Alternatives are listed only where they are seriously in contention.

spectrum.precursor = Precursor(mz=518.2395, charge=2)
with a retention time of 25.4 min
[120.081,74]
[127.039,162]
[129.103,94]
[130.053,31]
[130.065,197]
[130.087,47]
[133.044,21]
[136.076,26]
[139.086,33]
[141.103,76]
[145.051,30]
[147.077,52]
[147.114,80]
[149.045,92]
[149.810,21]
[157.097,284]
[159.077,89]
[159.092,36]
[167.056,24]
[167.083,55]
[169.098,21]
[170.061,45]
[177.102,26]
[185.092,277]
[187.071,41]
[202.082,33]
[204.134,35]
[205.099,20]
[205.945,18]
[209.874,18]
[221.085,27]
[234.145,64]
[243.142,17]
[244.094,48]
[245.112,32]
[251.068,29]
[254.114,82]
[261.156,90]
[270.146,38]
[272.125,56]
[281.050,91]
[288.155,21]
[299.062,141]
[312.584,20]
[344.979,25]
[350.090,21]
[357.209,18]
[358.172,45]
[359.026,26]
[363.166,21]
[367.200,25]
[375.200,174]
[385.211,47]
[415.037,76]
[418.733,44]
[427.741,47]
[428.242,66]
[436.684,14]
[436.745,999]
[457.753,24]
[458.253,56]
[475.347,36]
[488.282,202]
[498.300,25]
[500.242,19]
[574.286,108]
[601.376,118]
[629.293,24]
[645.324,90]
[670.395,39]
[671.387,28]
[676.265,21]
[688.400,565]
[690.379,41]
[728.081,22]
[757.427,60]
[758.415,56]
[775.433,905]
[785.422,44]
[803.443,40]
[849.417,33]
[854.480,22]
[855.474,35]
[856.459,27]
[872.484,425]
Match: DAGFAPGDSAK [60%]
Marked peaks: immonium F = 120.081 | y1-18 = 129.103 | y1-17 = 130.087 | y1 = 147.114 | a2 = 159.077 | b2 = 187.071 | b3 = 244.094 | y3-17 = 288.155 | y6 = 574.286 | y7 = 645.324 | y9 = 849.417

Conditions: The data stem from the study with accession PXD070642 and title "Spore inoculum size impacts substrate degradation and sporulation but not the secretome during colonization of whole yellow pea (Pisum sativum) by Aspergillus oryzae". Species in the dataset: Lathyrus oleraceus and Aspergillus oryzae RIB40. Experimental condition: material: aqueous extract of colonized pea; time: 7 days; medium: whole yellow pea (solid-state fermentation). Enzymatic digestion was performed using trypsin. The mass spectrometer was Orbitrap Exploris 480.